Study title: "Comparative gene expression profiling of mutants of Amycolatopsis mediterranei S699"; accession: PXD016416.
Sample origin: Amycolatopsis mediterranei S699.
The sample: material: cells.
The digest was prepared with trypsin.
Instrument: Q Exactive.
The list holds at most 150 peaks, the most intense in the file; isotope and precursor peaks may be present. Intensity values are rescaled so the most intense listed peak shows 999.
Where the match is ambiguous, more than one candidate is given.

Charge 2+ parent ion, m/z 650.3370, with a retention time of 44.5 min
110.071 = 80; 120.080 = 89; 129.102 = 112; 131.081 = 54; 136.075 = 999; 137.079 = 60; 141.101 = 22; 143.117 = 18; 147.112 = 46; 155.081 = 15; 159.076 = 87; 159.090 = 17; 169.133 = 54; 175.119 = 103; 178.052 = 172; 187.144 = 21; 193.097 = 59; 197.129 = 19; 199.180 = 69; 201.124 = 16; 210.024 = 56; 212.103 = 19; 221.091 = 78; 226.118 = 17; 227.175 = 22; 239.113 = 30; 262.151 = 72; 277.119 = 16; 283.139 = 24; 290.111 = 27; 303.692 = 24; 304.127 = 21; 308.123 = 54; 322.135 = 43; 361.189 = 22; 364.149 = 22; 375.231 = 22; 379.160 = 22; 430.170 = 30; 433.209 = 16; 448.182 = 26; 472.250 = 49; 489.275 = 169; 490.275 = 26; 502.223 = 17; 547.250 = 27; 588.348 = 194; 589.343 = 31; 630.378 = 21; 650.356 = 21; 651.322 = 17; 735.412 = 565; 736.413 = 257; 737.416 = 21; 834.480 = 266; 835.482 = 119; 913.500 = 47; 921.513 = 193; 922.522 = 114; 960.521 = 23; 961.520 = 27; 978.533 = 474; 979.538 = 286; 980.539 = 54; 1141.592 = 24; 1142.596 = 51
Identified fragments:
  120.080 imm F
  131.081 a2
  136.075 imm Y
  137.079 imm Y isotope
  159.076 b2
  175.119 y1
  193.097 internal GY-CO
  201.124 internal LS
  221.091 internal GY
  262.151 y2
  290.111 internal YGS-H2O
  304.127 b3-H2O
  308.123 internal YGS
  322.135 b3
  375.231 y3
  379.160 b4
  448.182 b5-H2O
  472.250 y4-NH3
  489.275 y4
  490.275 y4 isotope
  547.250 b6-H2O
  588.348 y5
  735.412 y6
  736.413 y6 isotope
  737.416 y6 2nd isotope
  834.480 y7
  835.482 y7 isotope
  921.513 y8
  922.522 y8 isotope
  960.521 y9-H2O
  961.520 y9-H2O isotope
  978.533 y9
  979.538 y9 isotope
  980.539 y9 2nd isotope
  1141.592 y10
Match: TGYGSVFVNLSR (99%)
Modifications: none
Elemental formula: C58H90N16O18
Calculated mass: 1298.6619 Da
Matched intensity: 80%
Bond coverage: 10 of 11
Species: Amycolatopsis mediterranei
Measured neutral mass: 1298.659 Da